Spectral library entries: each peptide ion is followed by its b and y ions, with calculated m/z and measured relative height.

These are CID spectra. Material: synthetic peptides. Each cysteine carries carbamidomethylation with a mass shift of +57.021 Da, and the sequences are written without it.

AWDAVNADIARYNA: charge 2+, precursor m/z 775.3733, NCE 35
- 258.1237 : 4 "b2"
- 367.1612 : 7 "y3"
- 373.1506 : 8 "b3"
- 411.7089 : 1 "y7²⁺"
- 444.1878 : 15 "b4"
- 447.2274 : 1 "y8²⁺"
- 504.2489 : 2 "y9²⁺"
- 523.2623 : 36 "y4"
- 543.2562 : 16 "b5"
- 553.7831 : 3 "y10²⁺"
- 589.3016 : 3 "y11²⁺"
- 592.2964 : 13 "b11²⁺"
- 594.2994 : 34 "y5"
- 646.8151 : 5 "y12²⁺"
- 657.2991 : 9 "b6"
- 673.8280 : 18 "b12²⁺"
- 707.3835 : 13 "y6"
- 728.3362 : 21 "b7"
- 730.8495 : 100 "b13²⁺"
- 739.8548 : 32 "y13²⁺"
- 822.4105 : 18 "y7"
- 843.3632 : 8 "b8"
- 893.4476 : 16 "y8"
- 956.4472 : 17 "b9"
- 1007.4905 : 47 "y9"
- 1027.4844 : 18 "b10"
- 1106.5588 : 11 "y10"
- 1177.5961 : 5 "y11"
- 1183.5854 : 34 "b11"
- 1292.6229 : 6 "y12"
- 1346.6488 : 26 "b12"
- 1460.6917 : 1 "b13"
- 1478.7023 : 1 "y13"

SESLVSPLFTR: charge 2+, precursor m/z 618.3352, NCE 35
- 175.1190 : 1 "y1"
- 217.0819 : 6 "b2"
- 276.1666 : 3 "y2"
- 304.1139 : 5 "b3"
- 317.1896 : 1 "y5²⁺"
- 360.7056 : 1 "y6²⁺"
- 410.2398 : 1 "y7²⁺"
- 417.1980 : 9 "b4"
- 423.2350 : 3 "y3"
- 466.7818 : 1 "y8²⁺"
- 510.2979 : 7 "y9²⁺"
- 516.2664 : 39 "b5"
- 536.3191 : 1 "y4"
- 574.8192 : 1 "y10²⁺"
- 603.2985 : 11 "b6"
- 633.3719 : 27 "y5"
- 700.3512 : 1 "b7"
- 720.4039 : 100 "y6"
- 813.4352 : 3 "b8"
- 819.4723 : 43 "y7"
- 932.5564 : 6 "y8"
- 960.5037 : 3 "b9"
- 1019.5884 : 20 "y9"
- 1061.5514 : 2 "b10"

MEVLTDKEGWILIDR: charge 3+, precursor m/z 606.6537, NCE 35
- 175.1190 : 1 "y1"
- 258.6606 : 2 "y4²⁺"
- 261.0904 : 19 "b2"
- 290.1459 : 3 "y2"
- 315.2027 : 5 "y5²⁺"
- 360.1588 : 13 "b3"
- 403.2299 : 26 "y3"
- 408.2423 : 2 "y6²⁺"
- 409.2098 : 1 "b7²⁺"
- 436.7531 : 1 "y7²⁺"
- 473.2428 : 7 "b4"
- 501.2744 : 2 "y8²⁺"
- 502.2419 : 2 "b9²⁺"
- 516.3140 : 48 "y4"
- 565.3218 : 2 "y9²⁺"
- 574.2905 : 5 "b5"
- 595.2816 : 19 "b10²⁺"
- 622.8353 : 13 "y10²⁺"
- 629.3981 : 20 "y5"
- 651.8235 : 29 "b11²⁺"
- 673.3591 : 38 "y11²⁺"
- 689.3174 : 2 "b6"
- 708.3656 : 15 "b12²⁺"
- 729.9012 : 54 "y12²⁺"
- 764.9077 : 3 "b13²⁺"
- 779.4354 : 100 "y13²⁺"
- 815.4774 : 1 "y6"
- 817.4124 : 4 "b7"
- 822.4211 : 2 "b14²⁺"
- 843.9567 : 16 "y14²⁺"
- 872.4988 : 2 "y7"
- 946.4550 : 1 "b8"
- 1001.5414 : 1 "y8"
- 1003.4765 : 3 "b9"
- 1189.5558 : 8 "b10"
- 1302.6399 : 2 "b11"
- 1415.7239 : 1 "b12"

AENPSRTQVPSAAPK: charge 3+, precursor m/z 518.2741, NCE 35
- 147.1128 : 1 "y1"
- 158.1050 : 1 "y3²⁺"
- 193.6235 : 1 "y4²⁺"
- 201.0870 : 9 "b2"
- 237.1396 : 1 "y5²⁺"
- 244.1656 : 2 "y2"
- 285.6659 : 8 "y6²⁺"
- 315.1299 : 6 "b3"
- 315.2027 : 6 "y3"
- 328.1616 : 1 "b6²⁺"
- 335.2001 : 1 "y7²⁺"
- 378.6854 : 1 "b7²⁺"
- 386.2398 : 1 "y4"
- 399.2294 : 1 "y8²⁺"
- 412.1827 : 1 "b4"
- 442.7147 : 6 "b8²⁺"
- 473.2718 : 1 "y5"
- 492.2489 : 34 "b9²⁺"
- 499.2147 : 2 "b5"
- 527.8038 : 1 "y10²⁺"
- 570.3246 : 23 "y6"
- 571.3198 : 9 "y11²⁺"
- 584.2913 : 1 "b11²⁺"
- 619.8098 : 100 "b12²⁺"
- 619.8462 : 100 "y12²⁺"
- 655.3158 : 8 "b6"
- 655.3284 : 8 "b13²⁺"
- 669.3930 : 4 "y7"
- 676.8677 : 95 "y13²⁺"
- 703.8548 : 1 "b14²⁺"
- 741.3890 : 2 "y14²⁺"
- 756.3635 : 1 "b7"
- 797.4516 : 1 "y8"
- 884.4221 : 1 "b8"
- 898.4993 : 2 "y9"
- 983.4905 : 3 "b9"

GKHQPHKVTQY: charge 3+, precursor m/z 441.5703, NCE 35
- 162.0949 : 1 "b3²⁺"
- 182.0812 : 24 "y1"
- 186.1237 : 19 "b2"
- 226.1242 : 1 "b4²⁺"
- 274.6506 : 1 "b5²⁺"
- 310.1397 : 2 "y2"
- 323.1826 : 1 "b3"
- 343.1801 : 9 "b6²⁺"
- 388.2085 : 1 "y6²⁺"
- 407.2275 : 5 "b7²⁺"
- 411.1874 : 3 "y3"
- 451.2412 : 7 "b4"
- 456.7617 : 4 "b8²⁺"
- 500.7642 : 1 "y8²⁺"
- 507.2856 : 10 "b9²⁺"
- 510.2558 : 1 "y4"
- 548.2939 : 2 "b5"
- 569.2936 : 70 "y9²⁺"
- 571.3149 : 100 "b10²⁺"
- 638.3508 : 3 "y5"
- 685.3528 : 2 "b6"
- 775.4097 : 1 "y6"
- 813.4478 : 1 "b7"
- 872.4625 : 8 "y7"
- 912.5162 : 1 "b8"

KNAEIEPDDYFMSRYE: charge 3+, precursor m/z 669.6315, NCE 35
- 222.1161 : 1 "b4²⁺"
- 234.1161 : 1 "y3²⁺"
- 243.1452 : 1 "b2"
- 311.1237 : 15 "y2"
- 314.1823 : 2 "b3"
- 343.1523 : 4 "y5²⁺"
- 343.1794 : 4 "b6²⁺"
- 416.6866 : 8 "y6²⁺"
- 443.2249 : 2 "b4"
- 449.2193 : 1 "b8²⁺"
- 467.2249 : 11 "y3"
- 498.2182 : 4 "y7²⁺"
- 506.7327 : 3 "b9²⁺"
- 554.2569 : 30 "y4"
- 556.3090 : 20 "b5"
- 588.2644 : 21 "b10²⁺"
- 613.2451 : 5 "y9²⁺"
- 661.7715 : 26 "y10²⁺"
- 661.7986 : 26 "b11²⁺"
- 685.2974 : 44 "y5"
- 685.3515 : 44 "b6"
- 726.2928 : 6 "y11²⁺"
- 727.3188 : 31 "b12²⁺"
- 770.8348 : 8 "b13²⁺"
- 782.4043 : 5 "b7"
- 782.8348 : 5 "y12²⁺"
- 832.3658 : 18 "y6"
- 847.3561 : 2 "y13²⁺"
- 848.8854 : 100 "b14²⁺"
- 882.8747 : 3 "y14²⁺"
- 897.4312 : 1 "b8"
- 930.4171 : 88 "b15²⁺"
- 939.8962 : 10 "y15²⁺"
- 995.4291 : 2 "y7"
- 1012.4582 : 3 "b9"
- 1110.4561 : 1 "y8"
- 1175.5215 : 8 "b10"
- 1225.4830 : 1 "y9"
- 1322.5358 : 2 "y10"
- 1322.5900 : 2 "b11"
- 1453.6304 : 1 "b12"

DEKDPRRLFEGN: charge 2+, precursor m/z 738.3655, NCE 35
- 245.0768 : 1 "b2"
- 319.1248 : 1 "y3"
- 368.1928 : 1 "y6²⁺"
- 371.1799 : 1 "b6²⁺"
- 373.1718 : 3 "b3"
- 446.2434 : 1 "y7²⁺"
- 449.2305 : 1 "b7²⁺"
- 466.1932 : 1 "y4"
- 488.1987 : 18 "b4"
- 494.7698 : 100 "y8²⁺"
- 505.7725 : 1 "b8²⁺"
- 552.2833 : 2 "y9²⁺"
- 579.2773 : 2 "y5"
- 579.3067 : 2 "b9²⁺"
- 585.2515 : 1 "b5"
- 616.3307 : 12 "y10²⁺"
- 643.8280 : 15 "b10²⁺"
- 672.3387 : 26 "b11²⁺"
- 680.8521 : 27 "y11²⁺"
- 741.3526 : 1 "b6"
- 891.4796 : 1 "y7"
- 897.4537 : 1 "b7"
- 988.5323 : 28 "y8"
- 1010.5378 : 1 "b8"
- 1103.5592 : 1 "y9"
- 1157.6062 : 1 "b9"
- 1231.6542 : 1 "y10"
- 1343.6703 : 1 "b11"

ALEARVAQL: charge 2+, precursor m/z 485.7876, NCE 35
- 185.1284 : 15 "b2"
- 260.1605 : 19 "y2"
- 271.1583 : 1 "b5²⁺"
- 293.6872 : 1 "y5²⁺"
- 314.1711 : 5 "b3"
- 320.6925 : 1 "b6²⁺"
- 331.1976 : 6 "y3"
- 356.2110 : 4 "b7²⁺"
- 385.2082 : 9 "b4"
- 393.7271 : 9 "y7²⁺"
- 420.2403 : 100 "b8²⁺"
- 430.2660 : 9 "y4"
- 450.2691 : 4 "y8²⁺"
- 541.3093 : 12 "b5"
- 586.3671 : 6 "y5"
- 640.3777 : 13 "b6"
- 657.4042 : 15 "y6"
- 711.4148 : 45 "b7"
- 786.4468 : 36 "y7"
- 839.4734 : 19 "b8"
- 899.5309 : 1 "y8"

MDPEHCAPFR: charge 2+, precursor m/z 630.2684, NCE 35
- 247.0747 : 1 "b2"
- 305.6181 : 1 "b5²⁺"
- 322.1874 : 1 "y2"
- 325.6576 : 2 "y5²⁺"
- 344.1275 : 1 "b3"
- 385.6335 : 4 "b6²⁺"
- 394.1870 : 17 "y6²⁺"
- 419.2401 : 5 "y3"
- 421.1520 : 1 "b7²⁺"
- 469.6784 : 2 "b8²⁺"
- 473.1701 : 3 "b4"
- 490.2773 : 9 "y4"
- 507.2347 : 100 "y8²⁺"
- 543.2126 : 2 "b9²⁺"
- 564.7482 : 6 "y9²⁺"
- 610.2289 : 5 "b5"
- 650.3079 : 9 "y5"
- 770.2596 : 3 "b6"
- 787.3668 : 9 "y6"
- 841.2968 : 3 "b7"
- 916.4094 : 7 "y7"
- 938.3495 : 1 "b8"
- 1013.4622 : 4 "y8"
- 1085.4180 : 3 "b9"

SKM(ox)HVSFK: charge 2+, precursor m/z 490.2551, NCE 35
- 147.1128 : 8 "y1"
- 216.1343 : 34 "b2"
- 294.1812 : 15 "y2"
- 300.1521 : 13 "b5²⁺"
- 309.1739 : 1 "y5²⁺"
- 363.1697 : 14 "b3"
- 381.2133 : 49 "y3"
- 382.6916 : 3 "y6²⁺"
- 417.2024 : 10 "b7²⁺"
- 446.7391 : 25 "y7²⁺"
- 500.2286 : 11 "b4"
- 599.2970 : 37 "b5"
- 617.3406 : 46 "y5"
- 686.3290 : 14 "b6"
- 764.3760 : 100 "y6"
- 833.3975 : 43 "b7"
- 892.4709 : 1 "y7"

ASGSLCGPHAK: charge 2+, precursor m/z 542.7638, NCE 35
- 159.0764 : 3 "b2"
- 216.0979 : 1 "b3"
- 218.1499 : 9 "y2"
- 255.1452 : 2 "y5²⁺"
- 303.1299 : 5 "b4"
- 355.2088 : 11 "y3"
- 416.2140 : 11 "b5"
- 434.1925 : 4 "b9²⁺"
- 435.2185 : 15 "y8²⁺"
- 452.2616 : 23 "y4"
- 463.7293 : 100 "y9²⁺"
- 469.7111 : 1 "b10²⁺"
- 507.2453 : 60 "y10²⁺"
- 509.2831 : 70 "y5"
- 576.2446 : 14 "b6"
- 633.2661 : 1 "b7"
- 669.3137 : 89 "y6"
- 730.3188 : 1 "b8"
- 782.3978 : 36 "y7"
- 867.3777 : 21 "b9"
- 869.4298 : 10 "y8"
- 926.4512 : 23 "y9"
- 938.4149 : 22 "b10"
- 1013.4833 : 2 "y10"

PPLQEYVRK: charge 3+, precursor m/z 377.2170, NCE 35
- 147.1128 : 1 "y1"
- 152.1106 : 1 "y2²⁺"
- 195.1128 : 1 "b2"
- 201.6448 : 1 "y3²⁺"
- 283.1765 : 31 "y4²⁺"
- 303.2139 : 3 "y2"
- 308.1969 : 3 "b3"
- 347.6978 : 1 "y5²⁺"
- 402.2823 : 13 "y3"
- 411.7271 : 2 "y6²⁺"
- 436.2554 : 5 "b4"
- 468.2691 : 5 "y7²⁺"
- 492.2691 : 7 "b8²⁺"
- 516.7955 : 100 "y8²⁺"
- 565.2980 : 23 "b5"
- 565.3456 : 23 "y4"
- 694.3882 : 3 "y5"
- 728.3614 : 1 "b6"
- 822.4468 : 2 "y6"
- 827.4298 : 1 "b7"
- 935.5309 : 1 "y7"